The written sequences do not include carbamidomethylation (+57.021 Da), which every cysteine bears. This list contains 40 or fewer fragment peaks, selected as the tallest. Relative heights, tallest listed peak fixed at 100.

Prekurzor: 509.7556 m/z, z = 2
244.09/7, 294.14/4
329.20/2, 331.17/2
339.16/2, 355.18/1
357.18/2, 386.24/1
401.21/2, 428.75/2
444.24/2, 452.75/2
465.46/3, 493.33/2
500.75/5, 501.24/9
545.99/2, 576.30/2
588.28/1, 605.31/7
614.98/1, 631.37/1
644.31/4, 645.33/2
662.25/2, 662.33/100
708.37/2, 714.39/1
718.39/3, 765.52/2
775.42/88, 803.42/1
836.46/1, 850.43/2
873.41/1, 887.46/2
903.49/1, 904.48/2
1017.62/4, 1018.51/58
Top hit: ENIGK[+86.0368]EDK (0.25); else ENIGKEDK[+86.0368] (0.15); else something unlisted (0.60)
The peaks do not settle the modification site.
Observed mass: 1017.497 Da
Fragment matches (best match): y4 = 605.31, y5 = 662.33, y6 = 775.42, b2 = 244.09, b3-H2O = 339.16, precursor-H2O²⁺ = 500.75, precursor-NH3²⁺ = 501.24, precursor = 1018.51

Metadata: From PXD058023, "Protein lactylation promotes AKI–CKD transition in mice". Source species: Mus musculus. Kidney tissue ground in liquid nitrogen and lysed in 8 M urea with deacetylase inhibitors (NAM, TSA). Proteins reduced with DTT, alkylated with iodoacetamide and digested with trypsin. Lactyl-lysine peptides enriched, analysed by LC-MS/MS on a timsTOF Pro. Conditions of this sample: material: kidney. The digest was prepared with trypsin. The peptides were measured on timsTOF Pro. Note that fragments of known charge are reported as if singly charged.